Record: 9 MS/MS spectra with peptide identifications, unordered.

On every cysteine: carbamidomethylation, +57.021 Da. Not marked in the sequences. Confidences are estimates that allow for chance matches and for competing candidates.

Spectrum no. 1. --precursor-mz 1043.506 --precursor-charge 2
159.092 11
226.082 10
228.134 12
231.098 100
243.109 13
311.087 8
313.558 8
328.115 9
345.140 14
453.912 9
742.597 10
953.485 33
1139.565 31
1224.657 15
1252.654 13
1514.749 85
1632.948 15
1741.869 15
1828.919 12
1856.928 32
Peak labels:
231.098 → y2
345.140 → y3
953.485 → b8
1139.565 → b9
1252.654 → b10
1514.749 → b12
1741.869 → b14
328.115 → y3-17
1224.657 → a10
228.134 → int(VQ)
243.109 → int(QN)
159.092 → imm(W)
Rank 1: GTTVYRQFWIFDVQNPD 90%
Monoisotopic mass: 2084.9956 Da; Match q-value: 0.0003

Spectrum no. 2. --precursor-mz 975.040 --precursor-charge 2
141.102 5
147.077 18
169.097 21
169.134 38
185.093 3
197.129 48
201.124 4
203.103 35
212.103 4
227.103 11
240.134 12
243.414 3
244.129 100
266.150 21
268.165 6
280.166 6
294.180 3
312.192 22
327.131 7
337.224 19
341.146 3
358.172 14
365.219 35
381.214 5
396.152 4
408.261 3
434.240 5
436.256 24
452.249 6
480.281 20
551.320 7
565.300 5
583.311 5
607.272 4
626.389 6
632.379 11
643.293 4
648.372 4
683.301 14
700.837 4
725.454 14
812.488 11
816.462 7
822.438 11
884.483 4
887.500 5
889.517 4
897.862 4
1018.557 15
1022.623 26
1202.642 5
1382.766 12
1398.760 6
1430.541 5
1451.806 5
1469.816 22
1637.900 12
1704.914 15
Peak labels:
312.192 → y3
480.281 → y5
551.320 → y6
583.311 → b5
822.438 → b8
1018.557 → b10
1202.642 → b12
1398.760 → b14
1469.816 → b15
1637.900 → b17
197.129 → y2-18
294.180 → y3-18
365.219 → y4-18
816.462 → y9-18
565.300 → b5-18
1451.806 → b15-18
Rank 1: EEKPVPAAPVPSPVAPAPVP 90%
Monoisotopic mass: 1948.0670 Da; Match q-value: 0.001

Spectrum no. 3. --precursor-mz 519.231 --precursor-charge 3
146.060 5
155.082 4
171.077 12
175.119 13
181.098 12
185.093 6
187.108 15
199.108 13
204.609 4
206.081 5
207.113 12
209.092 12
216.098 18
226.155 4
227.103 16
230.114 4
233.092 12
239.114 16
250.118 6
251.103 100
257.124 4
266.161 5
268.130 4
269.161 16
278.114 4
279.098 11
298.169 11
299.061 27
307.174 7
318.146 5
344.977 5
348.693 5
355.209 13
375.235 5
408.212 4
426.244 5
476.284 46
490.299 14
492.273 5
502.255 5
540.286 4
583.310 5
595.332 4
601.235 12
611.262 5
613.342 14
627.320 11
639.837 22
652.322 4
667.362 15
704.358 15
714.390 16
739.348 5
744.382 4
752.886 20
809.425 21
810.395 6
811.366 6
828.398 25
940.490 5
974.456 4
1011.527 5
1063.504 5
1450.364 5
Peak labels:
355.209 → y3
426.244 → y4
540.286 → y5
627.320 → y6
828.398 → y8
279.098 → b2
810.395 → y8-18
811.366 → y8-17
251.103 → a2
Rank 1: DYNTSFSNSNAHKA 90%
Monoisotopic mass: 1554.6699 Da; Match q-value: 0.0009

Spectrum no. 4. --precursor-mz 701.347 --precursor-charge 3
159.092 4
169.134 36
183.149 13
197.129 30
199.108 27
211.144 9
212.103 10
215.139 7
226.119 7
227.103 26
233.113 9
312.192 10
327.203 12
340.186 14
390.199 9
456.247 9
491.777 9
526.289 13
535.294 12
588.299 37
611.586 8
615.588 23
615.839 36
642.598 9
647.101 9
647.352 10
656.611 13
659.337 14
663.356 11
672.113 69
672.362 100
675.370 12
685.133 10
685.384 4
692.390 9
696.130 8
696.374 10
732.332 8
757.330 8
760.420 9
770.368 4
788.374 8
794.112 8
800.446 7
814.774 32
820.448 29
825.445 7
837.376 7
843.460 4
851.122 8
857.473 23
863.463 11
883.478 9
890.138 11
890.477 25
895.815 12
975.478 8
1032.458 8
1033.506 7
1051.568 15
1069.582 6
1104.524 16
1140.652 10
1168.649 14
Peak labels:
390.199 → y3
588.299 → y5
659.337 → y6
788.374 → y7
975.478 → b9
1104.524 → b10
770.368 → y7-18
226.119 → b2-18
227.103 → b2-17
340.186 → b3-17
199.108 → b4-17^2+
Rank 1: DKLGFGLEDEPLEAPTKEN 90%
Monoisotopic mass: 2101.0215 Da; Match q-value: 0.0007

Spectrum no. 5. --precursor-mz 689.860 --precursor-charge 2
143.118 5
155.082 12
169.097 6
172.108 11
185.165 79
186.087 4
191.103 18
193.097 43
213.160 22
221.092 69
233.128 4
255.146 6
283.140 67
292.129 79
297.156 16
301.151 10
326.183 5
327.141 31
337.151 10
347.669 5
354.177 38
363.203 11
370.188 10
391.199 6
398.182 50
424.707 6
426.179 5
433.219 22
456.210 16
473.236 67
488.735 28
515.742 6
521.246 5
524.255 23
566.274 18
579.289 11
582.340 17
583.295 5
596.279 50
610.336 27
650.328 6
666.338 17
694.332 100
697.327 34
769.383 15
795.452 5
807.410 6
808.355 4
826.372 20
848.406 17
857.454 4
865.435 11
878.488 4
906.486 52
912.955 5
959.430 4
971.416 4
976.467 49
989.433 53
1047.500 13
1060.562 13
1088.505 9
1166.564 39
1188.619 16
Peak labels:
191.103 → y2
473.236 → y5
769.383 → y8
1166.564 → y11
213.160 → b2
610.336 → b5
906.486 → b8
1060.562 → b10
1188.619 → b11
301.151 → y3-18
456.210 → y5-17
185.165 → a2
582.340 → a5
878.488 → a8
283.140 → int(QPG)
297.156 → int(PAQ)
354.177 → int(AQPG)
398.182 → int(PYH)
566.274 → int(PYHPA)
579.289 → int(PAQPGQ)
694.332 → int(PYHPAQ)
Rank 1: VLPYHPAQPGQAT 90%
Monoisotopic mass: 1377.7041 Da; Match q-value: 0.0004

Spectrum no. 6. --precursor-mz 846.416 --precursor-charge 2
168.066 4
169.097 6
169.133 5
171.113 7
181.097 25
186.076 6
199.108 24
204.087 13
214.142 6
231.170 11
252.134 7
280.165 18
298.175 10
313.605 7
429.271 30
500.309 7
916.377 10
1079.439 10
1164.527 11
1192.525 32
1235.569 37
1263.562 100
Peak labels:
231.170 → y2
429.271 → y4
500.309 → y5
916.377 → b9
1079.439 → b10
1192.525 → b11
1263.562 → b12
1164.527 → a11
1235.569 → a12
169.097 → int(AP)
171.113 → int(PT-28)
181.097 → int(PT-18)
199.108 → int(PT)
280.165 → int(PTV-18)
298.175 → int(PTV)
Rank 1: GGQSDEGERYIAPTVL 90%
Monoisotopic mass: 1690.8162 Da; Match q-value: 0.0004

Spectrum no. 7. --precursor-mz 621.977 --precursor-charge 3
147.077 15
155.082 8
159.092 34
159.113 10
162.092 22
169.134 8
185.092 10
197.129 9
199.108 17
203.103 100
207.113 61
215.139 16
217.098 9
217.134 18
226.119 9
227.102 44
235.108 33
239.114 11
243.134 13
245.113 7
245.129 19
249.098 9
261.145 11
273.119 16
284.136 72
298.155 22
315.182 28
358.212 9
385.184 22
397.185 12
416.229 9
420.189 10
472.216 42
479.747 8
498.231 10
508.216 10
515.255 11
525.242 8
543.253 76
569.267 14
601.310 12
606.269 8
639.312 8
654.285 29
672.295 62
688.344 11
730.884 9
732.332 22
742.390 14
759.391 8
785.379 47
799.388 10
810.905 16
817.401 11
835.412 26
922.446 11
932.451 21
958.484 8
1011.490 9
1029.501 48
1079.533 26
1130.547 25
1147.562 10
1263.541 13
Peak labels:
147.077 → y1
284.136 → y2
385.184 → y3
472.216 → y4
543.253 → y5
672.295 → y6
785.379 → y7
1029.501 → y9
515.255 → y9^2+
1130.547 → y10
235.108 → b2
420.189 → b4
606.269 → b5
835.412 → b7
1079.533 → b9
525.242 → y5-18
654.285 → y6-18
1011.490 → y9-18
217.098 → b2-18
817.401 → b7-18
688.344 → b12-17^2+
207.113 → a2
932.451 → parent^2+
199.108 → int(TP)
215.139 → int(LE-28)
217.134 → int(PF-28)
239.114 → int(TH)
243.134 → int(LE)
245.129 → int(PF)
273.119 → int(SGQ)
315.182 → int(WK)
358.212 → int(PFL)
397.185 → int(ASTH)
416.229 → int(WKT)
159.092 → imm(W)
Rank 1: FSGQWKTPFLEASTHQ 90%
Monoisotopic mass: 1862.8951 Da; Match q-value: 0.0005

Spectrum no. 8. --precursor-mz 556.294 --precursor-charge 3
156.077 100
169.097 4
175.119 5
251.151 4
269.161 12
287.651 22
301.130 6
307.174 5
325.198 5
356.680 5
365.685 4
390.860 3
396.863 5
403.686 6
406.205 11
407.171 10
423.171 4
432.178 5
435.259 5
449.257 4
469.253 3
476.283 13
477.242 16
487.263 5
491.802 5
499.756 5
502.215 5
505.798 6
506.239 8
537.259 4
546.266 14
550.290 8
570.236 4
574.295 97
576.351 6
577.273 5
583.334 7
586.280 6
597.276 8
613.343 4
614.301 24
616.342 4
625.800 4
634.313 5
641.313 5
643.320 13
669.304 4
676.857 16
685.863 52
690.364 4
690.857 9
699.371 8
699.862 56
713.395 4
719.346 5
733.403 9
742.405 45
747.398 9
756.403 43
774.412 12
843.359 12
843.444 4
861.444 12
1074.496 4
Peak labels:
156.077 → y1
269.161 → y2
576.351 → y5
583.334 → y9^2+
502.215 → b4
546.266 → b8^2+
643.320 → b10^2+
699.862 → b11^2+
756.403 → b12^2+
251.151 → y2-18
1074.496 → b8-17
537.259 → b8-18^2+
586.280 → b9-17^2+
634.313 → b10-18^2+
690.857 → b11-18^2+
747.398 → b12-18^2+
550.290 → parent-18^3+
Rank 1: EKEDRRYNPPIIH 90%
Monoisotopic mass: 1665.8587 Da; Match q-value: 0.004

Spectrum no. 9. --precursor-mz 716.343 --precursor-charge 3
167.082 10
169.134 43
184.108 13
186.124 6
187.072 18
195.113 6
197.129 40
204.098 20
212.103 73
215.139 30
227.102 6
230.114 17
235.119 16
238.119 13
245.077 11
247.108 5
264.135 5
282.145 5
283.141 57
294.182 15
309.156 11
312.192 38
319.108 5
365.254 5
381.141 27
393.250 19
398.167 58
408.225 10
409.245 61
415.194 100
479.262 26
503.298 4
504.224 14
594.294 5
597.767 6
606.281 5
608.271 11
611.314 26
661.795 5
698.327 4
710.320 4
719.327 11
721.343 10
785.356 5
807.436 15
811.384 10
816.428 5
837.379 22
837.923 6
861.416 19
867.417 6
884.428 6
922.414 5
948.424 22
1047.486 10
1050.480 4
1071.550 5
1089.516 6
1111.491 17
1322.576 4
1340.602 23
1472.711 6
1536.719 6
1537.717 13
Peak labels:
204.098 → y2
415.194 → y4
611.314 → y6
807.436 → y8
186.124 → b2
504.224 → b5
698.327 → b7
785.356 → b8
948.424 → b9
1111.491 → b10
1340.602 → b12
719.327 → b13^2+
1536.719 → b14
187.072 → y2-17
398.167 → y4-17
594.294 → y6-17
884.428 → b9-64
1047.486 → b10-64
597.767 → b11-18^2+
1322.576 → b12-18
661.795 → b12-18^2+
710.320 → b13-18^2+
1472.711 → b14-64
264.135 → int(PPS-18)
282.145 → int(PPS)
283.141 → int(PNA)
294.182 → int(PVP)
309.156 → int(NPP)
319.108 → int(GM(ox)N)
393.250 → int(PVPV)
408.225 → int(PVPN)
479.262 → int(PVPNA)
608.271 → int(PPSYY)
Rank 1: GKGM(ox)NPPSYYTQPVPVPNAN 99%
Monoisotopic mass: 2146.0153 Da; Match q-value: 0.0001

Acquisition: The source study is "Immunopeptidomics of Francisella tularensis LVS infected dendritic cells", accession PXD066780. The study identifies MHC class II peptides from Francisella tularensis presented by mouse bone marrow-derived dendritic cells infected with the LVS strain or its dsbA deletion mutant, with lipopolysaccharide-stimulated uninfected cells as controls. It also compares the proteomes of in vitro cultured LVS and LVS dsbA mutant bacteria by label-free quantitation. Was there a digestion step? No, the peptides were measured without protease treatment. Instrument used: Q Exactive.